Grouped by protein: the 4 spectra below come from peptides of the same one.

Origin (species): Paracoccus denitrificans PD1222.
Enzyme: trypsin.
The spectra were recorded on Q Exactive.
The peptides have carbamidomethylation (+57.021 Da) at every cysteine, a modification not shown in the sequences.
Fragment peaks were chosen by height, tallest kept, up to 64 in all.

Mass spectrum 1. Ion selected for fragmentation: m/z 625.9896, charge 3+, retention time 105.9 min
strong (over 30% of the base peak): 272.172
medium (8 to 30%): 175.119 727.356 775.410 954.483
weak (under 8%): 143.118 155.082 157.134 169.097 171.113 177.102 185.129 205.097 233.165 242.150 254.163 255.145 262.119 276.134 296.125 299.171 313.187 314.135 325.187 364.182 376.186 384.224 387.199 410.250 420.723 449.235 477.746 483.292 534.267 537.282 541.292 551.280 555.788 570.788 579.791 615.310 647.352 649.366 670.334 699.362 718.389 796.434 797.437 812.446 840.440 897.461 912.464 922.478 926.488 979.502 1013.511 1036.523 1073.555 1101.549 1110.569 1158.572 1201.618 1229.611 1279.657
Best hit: RPGVMEGLGGFGALFDPR - 0.99
Peak labels: 272.172 = y(2); 954.483 = b(10); 775.410 = y(7); 727.356 = b(7); 175.119 = y(1); 647.352 = y(5); 534.267 = y(4); 840.440 = b(8); 897.461 = b(9); 812.446 = a(8); 718.389 = y(6); 1229.611 = b(13); 255.145 = y(2)-NH3; 449.235 = b(9)^2; 477.746 = b(10)^2; 177.102 = internal-GF-CO; 579.791 = b(12)^2; 205.097 = internal-GF; 1158.572 = b(12); 1036.523 = y(10); 670.334 = b(6); 254.163 = b(2); 171.113 = internal-GL; 926.488 = a(10); 1073.555 = a(11); 922.478 = y(8); 364.182 = b(7)^2; 276.134 = internal-FGA; 242.150 = internal-GAL; 262.119 = internal-GGF; 410.250 = b(4); 1101.549 = b(11); 1201.618 = a(13); 387.199 = y(3); 541.292 = b(5); 551.280 = b(11)^2; 979.502 = y(9); 143.118 = internal-GL-CO; 420.723 = b(8)^2; 615.310 = b(13)^2; 155.082 = internal-PG; 570.788 = b(12)-H2O^2; 699.362 = a(7); 376.186 = internal-LFD
Apparently also in the isolation window: ALQAVLPAPTDFPYTIR [z=3] - 185.129 = b(2); 313.187 = b(3); 384.224 = b(4); 483.292 = b(5); 649.366 = y(5); 796.434 = y(6)

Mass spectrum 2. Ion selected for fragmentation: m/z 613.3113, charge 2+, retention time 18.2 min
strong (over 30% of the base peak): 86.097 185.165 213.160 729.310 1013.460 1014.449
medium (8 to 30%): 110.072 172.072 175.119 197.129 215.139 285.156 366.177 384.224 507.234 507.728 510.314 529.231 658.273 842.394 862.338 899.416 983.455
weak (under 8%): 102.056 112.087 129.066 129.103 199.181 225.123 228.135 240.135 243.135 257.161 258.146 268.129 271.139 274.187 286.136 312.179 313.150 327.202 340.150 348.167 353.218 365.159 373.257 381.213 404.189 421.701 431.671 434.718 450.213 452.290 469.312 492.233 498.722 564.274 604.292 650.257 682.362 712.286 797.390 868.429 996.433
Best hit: VINGIAEGCHR - 0.99
Peak labels: 185.165 = a(2); 86.097 = imm(L/I); 729.310 = y(6); 1013.460 = y(9); 213.160 = b(2); 529.231 = y(4); 175.119 = y(1); 899.416 = y(8); 658.273 = y(5); 110.072 = imm(H); 285.156 = internal-ING; 384.224 = b(4); 172.072 = internal-NG; 507.234 = y(9)^2; 842.394 = y(7); 996.433 = y(9)-NH3; 450.213 = y(8)^2; 327.202 = b(3); 365.159 = y(6)^2; 312.179 = y(2); 498.722 = y(9)-NH3^2; 228.135 = internal-IN; 421.701 = y(7)^2; 102.056 = imm(E); 712.286 = y(6)-NH3; 112.087 = imm(R-NH3)

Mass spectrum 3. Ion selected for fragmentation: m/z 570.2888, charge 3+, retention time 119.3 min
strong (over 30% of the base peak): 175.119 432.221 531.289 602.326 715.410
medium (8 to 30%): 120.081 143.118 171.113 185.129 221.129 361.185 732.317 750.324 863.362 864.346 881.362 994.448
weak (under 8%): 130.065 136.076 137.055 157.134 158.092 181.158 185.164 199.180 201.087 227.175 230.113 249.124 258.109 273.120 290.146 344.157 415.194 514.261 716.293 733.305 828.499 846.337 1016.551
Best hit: TFNCGIGMILAVAADR - 0.99
Peak labels: 602.326 = y(6); 432.221 = y(4); 531.289 = y(5); 715.410 = y(7); 175.119 = y(1); 143.118 = internal-GI-CO; 120.081 = imm(F); 361.185 = y(3); 221.129 = a(2); 864.346 = b(8)-NH3; 881.362 = b(8); 171.113 = internal-GI; 185.129 = internal-LA; 750.324 = b(7); 994.448 = b(9); 863.362 = b(8)-H2O; 732.317 = b(7)-H2O; 273.120 = y(2)-NH3; 733.305 = b(7)-NH3; 157.134 = internal-LA-CO; 258.109 = internal-AAD; 199.180 = internal-IL-CO; 828.499 = y(8); 290.146 = y(2); 514.261 = y(5)-NH3; 415.194 = y(4)-NH3; 1016.551 = y(10); 158.092 = y(1)-NH3; 344.157 = y(3)-NH3; 249.124 = b(2); 227.175 = internal-IL

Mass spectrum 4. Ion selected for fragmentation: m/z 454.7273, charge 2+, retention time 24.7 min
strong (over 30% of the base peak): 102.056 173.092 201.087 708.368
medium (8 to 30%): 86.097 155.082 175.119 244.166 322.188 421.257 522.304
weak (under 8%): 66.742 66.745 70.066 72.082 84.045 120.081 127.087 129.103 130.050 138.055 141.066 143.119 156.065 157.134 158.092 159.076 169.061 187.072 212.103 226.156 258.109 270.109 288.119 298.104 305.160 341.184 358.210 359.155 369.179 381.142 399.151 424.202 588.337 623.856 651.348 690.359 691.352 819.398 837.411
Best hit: AEGETVFR - 0.99
Peak labels: 173.092 = a(2); 708.368 = y(6); 201.087 = b(2); 102.056 = imm(E); 522.304 = y(4); 322.188 = y(2); 175.119 = y(1); 421.257 = y(3); 258.109 = b(3); 187.072 = internal-EG; 651.348 = y(5); 305.160 = y(2)-NH3; 837.411 = y(7); 819.398 = y(7)-H2O; 690.359 = y(6)-H2O; 84.045 = imm(E-H2O); 169.061 = internal-EG-H2O; 270.109 = internal-GET-H2O; 159.076 = internal-EG-CO; 288.119 = internal-GET; 72.082 = imm(V); 120.081 = imm(F); 158.092 = y(1)-NH3

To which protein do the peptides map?
Phosphoribosylformylglycinamidine cyclo-ligase (purM, A1B8Z8).

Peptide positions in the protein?
RPGVMEGLGGFGALFDPR (36-53), VINGIAEGCHR (124-134), TFNCGIGMILAVAADR (299-314), AEGETVFR (324-331).

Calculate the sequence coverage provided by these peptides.
53 of 348 residues covered (15%).